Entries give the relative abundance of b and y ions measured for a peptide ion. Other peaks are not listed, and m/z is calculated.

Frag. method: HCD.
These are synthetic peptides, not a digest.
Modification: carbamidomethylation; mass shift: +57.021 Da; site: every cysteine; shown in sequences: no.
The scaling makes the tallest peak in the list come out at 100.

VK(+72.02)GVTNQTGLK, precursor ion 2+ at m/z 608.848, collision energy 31
147.113 ... 24 (y1), 260.197 ... 6 (y2), 279.168 ... 1 (b5++), 300.192 ... 49 (b2), 317.218 ... 6 (y3), 357.213 ... 27 (b3), 418.266 ... 7 (y4), 456.282 ... 8 (b4),
546.325 ... 3 (y5), 559.314 ... 24 (y10++), 660.367 ... 16 (y6), 671.372 ... 1 (b6), 761.415 ... 28 (y7), 860.484 ... 13 (y8), 900.479 ... 5 (b8), 917.505 ... 100 (y9),
957.500 ... 1 (b9), 1070.584 ... 1 (b10), 1117.621 ... 4 (y10)

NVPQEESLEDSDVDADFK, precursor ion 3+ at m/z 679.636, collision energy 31
147.113 ... 100 (y1), 205.108 ... 8 (y3++), 214.119 ... 57 (b2), 294.181 ... 100 (y2), 311.171 ... 8 (b3), 347.674 ... 6 (y6++), 409.208 ... 34 (y3), 448.703 ... 10 (y8++),
480.245 ... 59 (y4), 595.272 ... 76 (y5), 694.341 ... 53 (y6), 697.315 ... 15 (b6), 735.318 ... 5 (y13++), 784.347 ... 19 (b7), 809.368 ... 38 (y7), 896.400 ... 40 (y8),
897.431 ... 2 (b8), 912.395 ... 31 (y16++), 1011.427 ... 61 (y9), 1026.474 ... 9 (b9), 1140.469 ... 54 (y10), 1253.553 ... 8 (y11), 1598.670 ... 1 (y14)

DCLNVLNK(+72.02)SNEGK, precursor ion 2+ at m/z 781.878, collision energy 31
147.113 ... 17 (y1), 204.134 ... 36 (y2), 333.177 ... 14 (y3), 447.220 ... 40 (y4), 481.251 ... 9 (y8++), 515.255 ... 1 (b8++), 534.252 ... 55 (y5), 558.771 ... 5 (b9++),
644.349 ... 2 (y11++), 734.368 ... 25 (y6), 848.411 ... 73 (y7), 961.495 ... 100 (y8), 1029.503 ... 13 (b8), 1060.563 ... 37 (y9), 1174.606 ... 41 (y10), 1287.690 ... 12 (y11)

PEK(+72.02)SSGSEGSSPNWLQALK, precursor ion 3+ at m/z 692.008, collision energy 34
147.113 ... 91 (y1), 227.103 ... 13 (b2), 260.197 ... 48 (y2), 301.145 ... 100 (b5++), 331.234 ... 43 (y3), 459.293 ... 30 (y4), 572.377 ... 54 (y5), 665.344 ... 22 (y12++),
737.370 ... 12 (y14++), 751.823 ... 17 (b14++), 808.365 ... 16 (b15++), 872.395 ... 17 (b16++), 907.913 ... 8 (b17++)

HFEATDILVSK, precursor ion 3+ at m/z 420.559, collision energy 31
143.071 ... 2 (b2++), 147.113 ... 33 (y1), 223.652 ... 9 (y4++), 234.145 ... 100 (y2), 243.111 ... 2 (b4++), 280.194 ... 1 (y5++), 285.135 ... 57 (b2), 293.635 ... 2 (b5++),
333.213 ... 51 (y3), 414.177 ... 21 (b3), 446.297 ... 85 (y4), 485.214 ... 27 (b4), 559.381 ... 16 (y5), 586.262 ... 8 (b5), 674.408 ... 30 (y6), 701.289 ... 68 (b6),
814.373 ... 18 (b7), 927.457 ... 3 (b8)

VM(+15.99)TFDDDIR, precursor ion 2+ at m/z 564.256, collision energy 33
175.119 ... 32 (y1), 247.111 ... 27 (b2), 288.203 ... 100 (y2), 348.159 ... 5 (b3), 403.230 ... 11 (y3), 518.257 ... 15 (y4), 633.284 ... 22 (y5), 780.352 ... 36 (y6),
881.400 ... 91 (y7), 1028.435 ... 5 (y8)

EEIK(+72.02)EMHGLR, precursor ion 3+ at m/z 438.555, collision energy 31
175.119 ... 24 (y1), 241.645 ... 20 (y4++), 259.092 ... 6 (b2), 288.203 ... 6 (y2), 307.166 ... 17 (y5++), 345.224 ... 27 (y3), 371.687 ... 18 (y6++), 471.745 ... 100 (y7++),
482.283 ... 20 (y4), 528.287 ... 29 (y8++), 570.274 ... 3 (b9++), 572.293 ... 4 (b4), 613.324 ... 25 (y5), 701.335 ... 1 (b5), 742.366 ... 19 (y6), 942.483 ... 6 (y7)

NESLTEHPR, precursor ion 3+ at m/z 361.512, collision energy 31
136.589 ... 1 (y2++), 175.119 ... 100 (y1), 205.119 ... 12 (y3++), 244.093 ... 5 (b2), 269.640 ... 4 (y4++), 272.172 ... 46 (y2), 320.164 ... 38 (y5++), 331.125 ... 1 (b3),
376.706 ... 21 (y6++), 409.231 ... 21 (y3), 420.222 ... 24 (y7++), 538.273 ... 15 (y4), 639.321 ... 26 (y5), 752.405 ... 1 (y6)

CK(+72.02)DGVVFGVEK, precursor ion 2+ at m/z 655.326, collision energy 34
147.113 ... 71 (y1), 276.155 ... 50 (y2), 375.224 ... 13 (y3), 432.245 ... 77 (y4), 517.752 ... 23 (b9++), 533.202 ... 53 (b4), 579.314 ... 76 (y5), 678.382 ... 52 (y6),
834.472 ... 37 (y8), 949.499 ... 71 (y9), 1034.498 ... 100 (b9)

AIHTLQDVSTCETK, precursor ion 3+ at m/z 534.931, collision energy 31
147.113 ... 65 (y1), 212.121 ... 1 (b4++), 248.160 ... 33 (y2), 269.121 ... 5 (y4++), 322.187 ... 26 (b3), 332.692 ... 13 (b6++), 363.160 ... 6 (y6++), 390.206 ... 20 (b7++),
423.235 ... 21 (b4), 470.208 ... 5 (y8++), 483.256 ... 14 (b9++), 536.319 ... 39 (b5), 537.234 ... 42 (y4), 638.281 ... 40 (y5), 664.378 ... 19 (b6), 678.317 ... 26 (b12++),
725.313 ... 100 (y6), 779.405 ... 74 (b7), 824.382 ... 31 (y7), 878.473 ... 6 (b8), 939.409 ... 11 (y8), 965.505 ... 2 (b9)

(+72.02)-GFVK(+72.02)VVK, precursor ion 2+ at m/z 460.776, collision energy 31
130.050 ... 11 (b1), 147.113 ... 61 (y1), 246.181 ... 34 (y2), 277.118 ... 48 (b2), 322.721 ... 22 (y5++), 345.250 ... 26 (y3), 376.187 ... 23 (b3), 396.255 ... 15 (y6++),
545.366 ... 100 (y4), 576.303 ... 20 (b4), 644.434 ... 75 (y5), 675.371 ... 13 (b5), 774.440 ... 3 (b6), 791.503 ... 9 (y6)

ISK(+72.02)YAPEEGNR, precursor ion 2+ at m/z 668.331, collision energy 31
175.119 ... 36 (y1), 201.123 ... 27 (b2), 289.162 ... 6 (y2), 318.174 ... 2 (b5++), 346.183 ... 15 (y3), 351.164 ... 3 (y6++), 401.239 ... 10 (b3), 468.215 ... 2 (y8++),
475.226 ... 18 (y4), 564.303 ... 6 (b4), 604.269 ... 20 (y5), 611.789 ... 100 (y10++), 701.321 ... 76 (y6), 772.358 ... 62 (y7), 935.422 ... 69 (y8), 1135.538 ... 5 (y9),
1222.570 ... 9 (y10)

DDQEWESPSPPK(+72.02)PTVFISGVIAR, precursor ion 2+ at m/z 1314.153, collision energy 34
175.119 ... 35 (y1), 246.156 ... 14 (y2), 359.120 ... 25 (b3), 359.240 ... 14 (y3), 458.309 ... 9 (y4), 488.162 ... 48 (b4), 515.330 ... 9 (y5), 602.362 ... 20 (y6),
674.242 ... 18 (b5), 777.456 ... 99 (y14++), 803.284 ... 13 (b6), 862.515 ... 36 (y8), 1159.683 ... 100 (y11), 1456.852 ... 24 (y13), 1553.905 ... 76 (y14), 1640.937 ... 15 (y15),
1737.990 ... 73 (y16), 1825.022 ... 27 (y17)